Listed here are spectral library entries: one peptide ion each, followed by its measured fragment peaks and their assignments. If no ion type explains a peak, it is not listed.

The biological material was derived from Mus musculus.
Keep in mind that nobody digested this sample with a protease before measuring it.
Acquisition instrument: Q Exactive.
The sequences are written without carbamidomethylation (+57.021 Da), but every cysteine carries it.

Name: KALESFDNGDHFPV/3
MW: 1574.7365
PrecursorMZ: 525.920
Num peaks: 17
102.055 8 immonium E
110.071 40 immonium H
120.081 100 immonium F
215.138 19 y2
310.113 8 int(GDH)
313.222 4 b3
442.266 7 b4
457.180 8 int(GDHF)
511.288 13 b5-H2O
529.297 19 b5
676.366 6 b6
791.388 11 b7
1077.482 8 b10
1186.544 14 a11
1197.518 14 b11-NH3
1214.533 30 b11
1361.607 11 b12
Probability: 99%

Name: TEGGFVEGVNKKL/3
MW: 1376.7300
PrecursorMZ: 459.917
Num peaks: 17
102.055 18 immonium E
120.081 100 immonium F
203.102 59 a2
231.096 22 b2
260.196 7 y2
262.118 26 int(GGF)
361.186 6 int(GGFV)
371.239 9 int(NKK)
443.769 9 y8++
658.424 21 y6
769.448 7 y7-H2O
787.464 26 y7
886.527 9 y8
1090.616 15 y10
1129.620 7 y11-H2O
1147.645 52 y11
1276.681 11 y12
Probability: 99%

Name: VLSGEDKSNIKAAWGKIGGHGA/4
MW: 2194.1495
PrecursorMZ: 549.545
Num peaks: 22
102.055 27 immonium E
110.071 22 immonium H
147.076 6 y2
159.091 10 immonium W
185.165 43 a2
213.159 15 b2
398.173 6 y5
511.259 8 y6
545.291 5 precursor-NH3++++
613.313 6 b12-NH3++
632.660 5 y19+++
661.669 12 y20+++
696.379 9 y8
882.456 7 y9
953.483 5 y10
1024.529 13 y11
1098.079 7 precursor++
1466.783 7 y15
1895.963 16 y19
1964.989 22 y20-H2O
1982.990 100 y20
2096.082 24 y21
Probability: 99%